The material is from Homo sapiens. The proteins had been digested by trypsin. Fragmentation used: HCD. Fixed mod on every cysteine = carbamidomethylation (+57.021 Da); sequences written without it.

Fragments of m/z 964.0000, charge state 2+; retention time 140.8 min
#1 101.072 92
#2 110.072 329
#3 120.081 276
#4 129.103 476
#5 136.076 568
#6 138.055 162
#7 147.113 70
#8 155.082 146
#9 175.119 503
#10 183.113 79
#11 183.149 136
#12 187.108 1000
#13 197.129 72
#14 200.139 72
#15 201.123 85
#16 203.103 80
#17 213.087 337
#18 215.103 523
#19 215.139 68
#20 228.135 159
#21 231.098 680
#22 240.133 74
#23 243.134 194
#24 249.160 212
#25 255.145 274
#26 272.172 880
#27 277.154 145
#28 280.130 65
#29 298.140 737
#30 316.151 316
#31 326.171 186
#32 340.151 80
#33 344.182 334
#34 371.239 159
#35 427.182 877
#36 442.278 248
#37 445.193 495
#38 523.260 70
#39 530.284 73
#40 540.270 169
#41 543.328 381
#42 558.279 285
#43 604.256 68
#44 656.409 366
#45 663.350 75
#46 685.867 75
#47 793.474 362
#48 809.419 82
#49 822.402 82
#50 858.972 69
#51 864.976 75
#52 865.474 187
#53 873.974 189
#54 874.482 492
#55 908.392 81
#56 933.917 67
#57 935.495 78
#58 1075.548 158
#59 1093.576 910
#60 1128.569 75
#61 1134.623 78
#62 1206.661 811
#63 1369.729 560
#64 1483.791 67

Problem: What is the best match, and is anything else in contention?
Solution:
1) DVTELYLEGNHLTAVPR (0.99)

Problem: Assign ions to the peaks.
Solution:
  187.108 a2
  1093.576 y10
  272.172 y2
  427.182 b4-H2O
  1206.661 y11
  298.140 b3-H2O
  231.098 int. TE
  136.076 imm Y
  1369.729 y12
  215.103 b2
  175.119 y1
  445.193 b4
  543.328 y5
  656.409 y6
  793.474 y7
  213.087 int. TE-H2O
  344.182 int. TEL
  110.072 imm H
  316.151 b3
  558.279 b5
  255.145 y2-NH3
  442.278 y4
  249.160 int. LY-CO
  243.134 int. EL
  326.171 int. TEL-H2O
  540.270 b5-H2O
  371.239 y3
  277.154 int. LY
  201.123 int. VT
  203.103 int. TE-CO
  183.113 int. VT-H2O
  530.284 a5
  197.129 int. VP
  215.139 int. LT

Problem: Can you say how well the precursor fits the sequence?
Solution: Error in ppm: +0.4 (calculated m/z 963.9996).